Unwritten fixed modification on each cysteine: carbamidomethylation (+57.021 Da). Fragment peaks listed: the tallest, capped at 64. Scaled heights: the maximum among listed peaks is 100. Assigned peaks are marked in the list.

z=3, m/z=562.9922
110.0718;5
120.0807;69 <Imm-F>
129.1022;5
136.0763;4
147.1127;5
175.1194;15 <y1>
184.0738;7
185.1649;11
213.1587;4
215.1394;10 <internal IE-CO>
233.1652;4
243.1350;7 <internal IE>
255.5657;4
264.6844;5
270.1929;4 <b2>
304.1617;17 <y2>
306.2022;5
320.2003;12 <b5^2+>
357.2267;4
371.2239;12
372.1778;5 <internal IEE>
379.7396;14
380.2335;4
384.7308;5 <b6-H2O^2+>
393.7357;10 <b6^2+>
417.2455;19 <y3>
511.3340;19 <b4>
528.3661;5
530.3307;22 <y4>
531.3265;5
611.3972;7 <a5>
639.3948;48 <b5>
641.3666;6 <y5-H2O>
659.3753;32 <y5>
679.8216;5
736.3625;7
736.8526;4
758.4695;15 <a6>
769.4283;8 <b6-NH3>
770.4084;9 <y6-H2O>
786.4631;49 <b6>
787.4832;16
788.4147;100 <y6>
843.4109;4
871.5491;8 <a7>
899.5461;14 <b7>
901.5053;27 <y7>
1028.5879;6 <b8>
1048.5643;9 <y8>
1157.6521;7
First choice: LRLQQFIEELLER [90%]
Modifications: none | Monoisotopic mass: 1685.9465 Da | Error: +4.9 ppm | Matched intensity: 79% | Bonds covered: 10 of 12 | Order taken from the database: L1-R2, L3-Q4

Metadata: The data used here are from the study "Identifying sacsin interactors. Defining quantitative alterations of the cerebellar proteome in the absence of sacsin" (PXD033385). The study covers Homo sapiens and Mus musculus. The sample: strain: C57BL/6; material: cerebellum; genotype: wild type; extract: whole tissue lysate (8 M urea); method: Orbitrap Exploris 480. Peptides were generated by digestion with trypsin. The method of fragmentation was HCD.